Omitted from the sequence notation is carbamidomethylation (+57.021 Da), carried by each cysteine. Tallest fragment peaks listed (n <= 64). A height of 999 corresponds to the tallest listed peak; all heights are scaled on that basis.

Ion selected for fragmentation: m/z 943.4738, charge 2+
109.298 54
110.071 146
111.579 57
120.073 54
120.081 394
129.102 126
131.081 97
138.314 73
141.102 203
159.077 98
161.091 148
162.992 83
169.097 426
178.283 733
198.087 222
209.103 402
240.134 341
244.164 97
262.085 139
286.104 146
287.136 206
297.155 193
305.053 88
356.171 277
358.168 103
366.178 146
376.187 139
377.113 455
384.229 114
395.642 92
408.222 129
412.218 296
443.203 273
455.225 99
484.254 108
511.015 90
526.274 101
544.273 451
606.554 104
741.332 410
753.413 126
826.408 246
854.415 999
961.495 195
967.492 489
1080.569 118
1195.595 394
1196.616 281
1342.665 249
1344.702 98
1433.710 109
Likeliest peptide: AHFSPSNIILDFPAAGSAA (prob. 99%)
Modifications: none
Formula: C86H128N22O26
Mass error: -2.1 ppm
Share of listed intensity explained: 63%
Protein's organism: Homo sapiens
Neutral mass: 1884.933 Da
Residues whose order the peaks leave open: A1-H2, P5-N7, P13-A14, A15-S17
Annotated peaks:
b8	854.415
b9	967.492
y7	544.273
int(PA)	169.097
b7	741.332
b2	209.103
b11	1195.595
imm. F	120.081
int(PAA)	240.134
int(PSNI)	412.218
b3	356.171
b4	443.203
b12	1342.665
y4-H2O	287.136
int(PA-CO)	141.102
int(PAAG)	297.155
y2	161.091
imm. H	110.071
y5	376.187
b10	1080.569
b9^2	484.254
y5-H2O	358.168
int(PAAGSA)	455.225
int(SA)	159.077
int(SA-CO)	131.081

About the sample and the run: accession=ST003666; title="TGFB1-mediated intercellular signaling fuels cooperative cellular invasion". The material is from Homo sapiens. Sample conditions: material: conditioned medium; strain: follower subpopulation. Protease for the digest: trypsin. Mass spectrometer: Thermo Orbitrap Fusion Lumos Tribrid. Fragmentation method: HCD.